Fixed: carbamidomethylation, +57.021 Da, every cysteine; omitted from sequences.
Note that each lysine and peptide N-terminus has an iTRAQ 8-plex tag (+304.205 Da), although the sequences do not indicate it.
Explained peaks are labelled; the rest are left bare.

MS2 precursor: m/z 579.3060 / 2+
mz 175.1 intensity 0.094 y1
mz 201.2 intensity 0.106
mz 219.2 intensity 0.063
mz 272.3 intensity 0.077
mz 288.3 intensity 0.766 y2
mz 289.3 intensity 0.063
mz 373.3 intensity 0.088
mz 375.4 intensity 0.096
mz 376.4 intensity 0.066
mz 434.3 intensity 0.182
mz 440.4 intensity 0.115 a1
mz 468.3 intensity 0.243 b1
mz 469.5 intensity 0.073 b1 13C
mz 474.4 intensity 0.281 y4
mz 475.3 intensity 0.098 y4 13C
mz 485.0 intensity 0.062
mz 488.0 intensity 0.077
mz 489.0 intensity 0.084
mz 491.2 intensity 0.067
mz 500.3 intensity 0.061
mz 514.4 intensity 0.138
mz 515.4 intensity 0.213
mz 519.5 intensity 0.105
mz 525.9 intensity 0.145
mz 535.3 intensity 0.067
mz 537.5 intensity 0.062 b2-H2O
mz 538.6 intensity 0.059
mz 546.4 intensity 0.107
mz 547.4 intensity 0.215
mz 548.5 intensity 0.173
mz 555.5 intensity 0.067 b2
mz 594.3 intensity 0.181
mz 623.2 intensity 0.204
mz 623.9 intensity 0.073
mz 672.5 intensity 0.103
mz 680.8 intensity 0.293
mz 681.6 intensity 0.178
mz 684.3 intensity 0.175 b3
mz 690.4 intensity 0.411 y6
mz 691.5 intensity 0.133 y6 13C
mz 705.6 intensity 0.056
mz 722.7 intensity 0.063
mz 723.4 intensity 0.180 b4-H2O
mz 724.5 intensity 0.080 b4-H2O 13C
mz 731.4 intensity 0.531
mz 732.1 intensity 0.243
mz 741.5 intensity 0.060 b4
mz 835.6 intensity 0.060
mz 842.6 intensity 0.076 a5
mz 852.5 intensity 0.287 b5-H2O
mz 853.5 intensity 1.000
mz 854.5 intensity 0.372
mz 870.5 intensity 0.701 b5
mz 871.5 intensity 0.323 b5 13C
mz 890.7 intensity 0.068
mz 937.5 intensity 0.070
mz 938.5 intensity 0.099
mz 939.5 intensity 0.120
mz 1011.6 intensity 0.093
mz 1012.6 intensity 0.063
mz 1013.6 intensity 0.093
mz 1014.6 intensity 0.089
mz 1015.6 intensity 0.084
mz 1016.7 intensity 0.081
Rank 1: YSEGEIR - very high
Modifications: only the fixed ones
Molecular formula: C43[13C]7H80N13[15N]O17
Calculated monoisotopic mass: 1156.6031 Da
Error: -4.9 ppm
Cleavages seen: 6 of 6
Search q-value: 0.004
Protein: Ubiquitin carboxyl-terminal hydrolase (Uchl5, A0ABK0LGX9)
Neutral mass: 1156.597 Da
Order taken from the database: none

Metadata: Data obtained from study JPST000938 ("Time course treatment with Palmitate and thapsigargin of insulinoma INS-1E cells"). Organism: Rattus rattus. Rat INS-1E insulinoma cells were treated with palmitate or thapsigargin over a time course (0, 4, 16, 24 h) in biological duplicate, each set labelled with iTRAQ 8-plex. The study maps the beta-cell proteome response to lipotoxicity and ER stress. Sample details: material: INS-1E insulinoma cells; strain: INS-1E. Proteins were subjected to digestion with trypsin. Fragmentation by CID; spectra measured on LTQ Orbitrap Velos. Expect fragment mass errors of up to 0.5 m/z.